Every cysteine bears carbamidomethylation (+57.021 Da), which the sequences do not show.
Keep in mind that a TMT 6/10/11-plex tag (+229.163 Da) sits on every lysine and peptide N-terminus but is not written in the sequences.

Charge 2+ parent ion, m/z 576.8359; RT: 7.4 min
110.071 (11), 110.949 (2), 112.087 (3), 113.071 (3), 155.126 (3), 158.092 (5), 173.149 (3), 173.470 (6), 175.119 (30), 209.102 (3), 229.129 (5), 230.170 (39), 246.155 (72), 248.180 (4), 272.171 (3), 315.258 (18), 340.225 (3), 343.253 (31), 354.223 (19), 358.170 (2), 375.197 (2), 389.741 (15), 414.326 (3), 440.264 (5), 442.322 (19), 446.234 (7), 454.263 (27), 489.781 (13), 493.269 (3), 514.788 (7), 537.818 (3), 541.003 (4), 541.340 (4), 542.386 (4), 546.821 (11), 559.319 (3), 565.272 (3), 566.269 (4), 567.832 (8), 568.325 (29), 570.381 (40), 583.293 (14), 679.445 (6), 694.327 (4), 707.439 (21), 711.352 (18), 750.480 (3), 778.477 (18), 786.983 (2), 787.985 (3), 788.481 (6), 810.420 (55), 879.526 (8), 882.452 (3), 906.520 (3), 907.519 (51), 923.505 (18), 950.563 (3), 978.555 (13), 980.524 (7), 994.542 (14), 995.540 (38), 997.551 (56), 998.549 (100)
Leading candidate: IVQHAEAR
Conf.: 99%
Alternative assignments: none close
Modifications: only the fixed ones; Chemical formula: C47[13C]4H86N15[15N]O14; Mass error: -3.6 ppm; Backbone bonds with an ion: 7 of 7; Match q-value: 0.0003
Fragment annotation: imm H = 110.071, imm R-NH3 = 112.087, y1-NH3 = 158.092, y1 = 175.119, HA internal = 209.102, y2-NH3 = 229.129, whole tag = 230.170, y2 = 246.155, a1 = 315.258, b1 = 343.253, b4++ = 354.223, y3-NH3 = 358.170, y3 = 375.197, b5++ = 389.741, a2 = 414.326, b2 = 442.322, y4 = 446.234, b6++ = 454.263, b7++ = 489.781, a3 = 542.386, y5-NH3 = 566.269, p-H2O++ = 567.832, p-NH3++ = 568.325, b3 = 570.381, y5 = 583.293, a4 = 679.445, y6-NH3 = 694.327, b4 = 707.439, y6 = 711.352, a5 = 750.480, b5 = 778.477, y7 = 810.420, a6 = 879.526, b6 = 907.519, a7 = 950.563, b7 = 978.555

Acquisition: The sample under study is from Thermochaetoides thermophila. Protein cleavage by trypsin. Which instrument and fragmentation? Q Exactive Plus and HCD.